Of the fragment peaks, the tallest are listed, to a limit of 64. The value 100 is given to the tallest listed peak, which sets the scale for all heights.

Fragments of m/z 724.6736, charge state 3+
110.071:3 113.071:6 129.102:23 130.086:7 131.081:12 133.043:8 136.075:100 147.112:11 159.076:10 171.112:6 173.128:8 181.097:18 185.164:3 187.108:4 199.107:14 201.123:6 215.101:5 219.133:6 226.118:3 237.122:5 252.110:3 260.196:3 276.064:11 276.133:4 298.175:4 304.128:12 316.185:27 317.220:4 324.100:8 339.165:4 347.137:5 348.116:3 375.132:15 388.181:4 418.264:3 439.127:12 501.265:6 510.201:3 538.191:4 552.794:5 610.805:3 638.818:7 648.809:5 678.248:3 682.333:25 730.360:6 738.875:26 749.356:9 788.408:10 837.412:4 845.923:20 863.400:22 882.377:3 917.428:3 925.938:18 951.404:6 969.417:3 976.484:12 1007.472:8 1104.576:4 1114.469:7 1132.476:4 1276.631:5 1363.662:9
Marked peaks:
- y1-H2O, 129.102
- y1-NH3, 130.086
- a2, 131.081
- imm(C(cam)), 133.043
- imm(Y), 136.075
- y1, 147.112
- b2, 159.076
- int(GI), 171.112
- int(DV-CO), 187.108
- y4-NH3^2, 201.123
- int(DV), 215.101
- y2, 260.196
- int(C(+57.02)D), 276.064
- b3-H2O, 304.128
- y3, 317.220
- int(YC(+57.02)), 324.100
- int(C(+57.02)DV), 375.132
- int(SGDK), 388.181
- y4, 418.264
- int(YC(+57.02)D), 439.127
- int(YC(+57.02)DV), 538.191
- y10^2, 552.794
- y12^2, 638.818
- b6-H2O, 678.248
- y13^2, 682.333
- y14-NH3^2, 730.360
- y14^2, 738.875
- y7, 749.356
- y15^2, 788.408
- y16-NH3^2, 837.412
- y16^2, 845.923
- y8, 863.400
- y17-NH3^2, 917.428
- y17^2, 925.938
- y9, 976.484
- y18^2, 1007.472
- y10, 1104.576
- y12, 1276.631
- y13, 1363.662
Suggested sequence: GTYC(+57.02)DVISGDKINGNC(+57.02)TGIK (prob. 99%)
PTMs: carbamidomethylation on C4 and carbamidomethylation on C16 | Theoretical neutral mass: 2170.9987 Da | Error: +0.1 ppm | Share of listed intensity explained: 74% | Neutral mass: 2170.999 Da | Order taken from the database: G1-T2, G9-D10, G14-C16

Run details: The material is from Homo sapiens. Ion dissociation was performed by HCD.